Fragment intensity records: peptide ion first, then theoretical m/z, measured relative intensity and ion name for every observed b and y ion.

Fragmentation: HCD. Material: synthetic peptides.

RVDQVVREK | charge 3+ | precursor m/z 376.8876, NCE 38
147.113 / 310 [y1]
256.177 / 220 [b2]
371.204 / 999 [b3]
432.257 / 160 [y3]
499.262 / 370 [b4]
531.325 / 490 [y4]
630.393 / 130 [y5]

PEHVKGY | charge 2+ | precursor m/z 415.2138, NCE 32
182.081 / 529 [y1]
227.103 / 300 [b2]
239.103 / 330 [y2]
296.166 / 60 [b5++]
302.166 / 420 [y5++]
324.677 / 60 [b6++]
364.162 / 589 [b3]
366.687 / 50 [y6++]
367.198 / 999 [y3]
463.230 / 170 [b4]
466.266 / 320 [y4]
591.325 / 40 [b5]
603.325 / 430 [y5]
648.346 / 50 [b6]
732.367 / 200 [y6]

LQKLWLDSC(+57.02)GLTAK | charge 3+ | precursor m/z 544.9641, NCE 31
147.113 / 160 [y1]
218.150 / 130 [y2]
242.150 / 340 [b2]
319.198 / 250 [y3]
325.171 / 90 [y6++]
335.208 / 150 [b5++]
368.687 / 90 [y7++]
370.245 / 150 [b3]
391.750 / 90 [b6++]
426.200 / 30 [y8++]
432.282 / 50 [y4]
449.263 / 100 [b7++]
482.742 / 30 [y9++]
483.329 / 180 [b4]
489.303 / 519 [y5]
492.779 / 20 [b8++]
575.782 / 20 [y10++]
632.324 / 40 [y11++]
649.334 / 410 [y6]
669.408 / 280 [b5]
696.371 / 639 [y12++]
736.366 / 749 [y7]
760.401 / 230 [y13++]
782.492 / 70 [b6]
851.393 / 999 [y8]
897.519 / 30 [b7]
964.477 / 290 [y9]
984.551 / 20 [b8]
1150.556 / 200 [y10]
1201.603 / 10 [b10]
1263.640 / 140 [y11]

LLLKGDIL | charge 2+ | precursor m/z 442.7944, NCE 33
132.102 / 889 [y1]
227.175 / 589 [b2]
245.186 / 70 [y2]
320.705 / 50 [b6++]
340.259 / 90 [b3]
468.354 / 20 [b4]
525.376 / 30 [b5]
545.329 / 490 [y5]
640.403 / 999 [b6]
658.413 / 909 [y6]
753.487 / 260 [b7]
771.497 / 320 [y7]

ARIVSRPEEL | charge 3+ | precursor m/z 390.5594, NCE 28
132.102 / 282 [y1]
228.146 / 77 [b2]
341.230 / 115 [b3]
342.219 / 192 [b6++]
390.746 / 51 [b7++]
440.298 / 38 [b4]
455.267 / 858 [b8++]
519.788 / 999 [b9++]
730.373 / 38 [y6]

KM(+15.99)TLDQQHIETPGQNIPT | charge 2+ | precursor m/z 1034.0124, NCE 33
217.118 / 999 [y2]
276.138 / 80 [b2]
330.202 / 60 [y3]
490.269 / 40 [b4]
556.282 / 30 [b9++]
605.296 / 100 [b5]
620.803 / 100 [b10++]
671.327 / 120 [b11++]
719.853 / 20 [b12++]
726.378 / 120 [y7]
731.868 / 20 [y13++]
733.355 / 30 [b6]
748.364 / 80 [b13++]
812.393 / 190 [b14++]
827.426 / 30 [y8]
861.413 / 140 [b7]
869.415 / 539 [b15++]
925.957 / 200 [b16++]
998.472 / 150 [b8]
1111.556 / 170 [b9]
1240.599 / 150 [b10]
1341.647 / 170 [b11]

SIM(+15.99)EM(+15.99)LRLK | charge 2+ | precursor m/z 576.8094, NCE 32
147.113 / 324 [y1]
201.123 / 688 [b2]
260.197 / 169 [y2]
338.712 / 26 [y5++]
348.159 / 182 [b3]
403.234 / 65 [y6++]
416.298 / 221 [y3]
447.215 / 52 [b7++]
476.751 / 999 [y7++]
529.382 / 311 [y4]
533.293 / 130 [y8++]
624.237 / 26 [b5]
676.417 / 260 [y5]
805.460 / 532 [y6]
893.422 / 104 [b7]
952.495 / 726 [y7]
1006.506 / 39 [b8]

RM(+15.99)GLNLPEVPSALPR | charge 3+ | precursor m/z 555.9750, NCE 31
272.172 / 80 [y2]
294.650 / 20 [b5++]
320.692 / 330 [y6++]
351.192 / 60 [b6++]
370.227 / 20 [y7++]
385.256 / 20 [y3]
399.718 / 20 [b7++]
456.293 / 70 [y4]
464.239 / 20 [b8++]
483.274 / 40 [y9++]
543.325 / 180 [y5]
588.292 / 180 [b5]
640.378 / 999 [y6]
701.376 / 370 [b6]
739.446 / 90 [y7]
868.489 / 60 [y8]
927.472 / 350 [b8]
965.541 / 130 [y9]
1026.540 / 110 [b9]

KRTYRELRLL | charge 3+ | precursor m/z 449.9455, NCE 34
132.102 / 944 [y1]
245.186 / 222 [y2]
285.203 / 111 [b2]
353.211 / 610 [b5++]
401.287 / 333 [y3]
417.733 / 333 [b6++]
474.275 / 222 [b7++]
481.793 / 222 [y7++]
514.371 / 610 [y4]
532.317 / 999 [y8++]
549.314 / 111 [b4]
552.325 / 111 [b8++]
643.414 / 500 [y5]

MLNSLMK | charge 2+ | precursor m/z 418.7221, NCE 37
147.113 / 587 [y1]
245.132 / 175 [b2]
278.153 / 999 [y2]
359.175 / 37 [b3]
391.237 / 225 [y3]
446.207 / 75 [b4]
478.269 / 325 [y4]
592.312 / 412 [y5]
705.396 / 325 [y6]